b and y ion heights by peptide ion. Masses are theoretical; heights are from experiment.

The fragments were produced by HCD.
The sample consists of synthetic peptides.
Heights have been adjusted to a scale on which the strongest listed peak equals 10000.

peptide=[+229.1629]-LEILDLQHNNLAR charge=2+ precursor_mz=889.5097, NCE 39
175.119[4299] "y1";246.156[700] "y2";343.254[3701] "b1";472.297[10000] "b2";473.283[3899] "y4"
585.381[2100] "b3";587.326[1000] "y5";596.350[1000] "b8^2+";653.372[1300] "b9^2+";698.465[1200] "b4"
724.385[1200] "y6";813.492[5200] "b5";852.443[1000] "y7";926.576[1100] "b6";965.528[5898] "y8"
1054.635[1801] "b7";1080.554[1500] "y9";1193.639[2200] "y10";1306.723[1400] "y11";1419.779[500] "b10"
1435.765[1801] "y12"

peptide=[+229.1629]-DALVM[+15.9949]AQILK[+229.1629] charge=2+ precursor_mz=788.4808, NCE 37
345.197[5093] "b1";376.276[7271] "y1";416.234[6729] "b2";489.360[4363] "y2";529.318[10000] "b3"
602.444[2181] "y3";628.387[6548] "b4";730.502[1637] "y4";775.422[909] "b5";801.540[2546] "y5"
846.459[364] "b6";948.575[364] "y6";974.518[728] "b7";1047.643[182] "y7";1087.602[182] "b8"
1200.686[364] "b9"

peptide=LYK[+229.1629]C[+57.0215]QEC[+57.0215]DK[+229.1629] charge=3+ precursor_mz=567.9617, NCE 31
277.155[1500] "b2";317.710[1200] "b3^2+";326.170[800] "y3^2+";376.276[4900] "y1";397.725[600] "b4^2+"
461.755[900] "b5^2+";491.303[4399] "y2";526.276[1300] "b6^2+";534.736[700] "y6^2+";634.413[4600] "b3"
651.333[10000] "y3";713.365[6099] "y7^2+";780.376[7002] "y4";794.443[1300] "b4";794.897[1000] "y8^2+"
908.435[1600] "y5";922.502[600] "b5";1051.544[600] "b6";1068.465[800] "y6"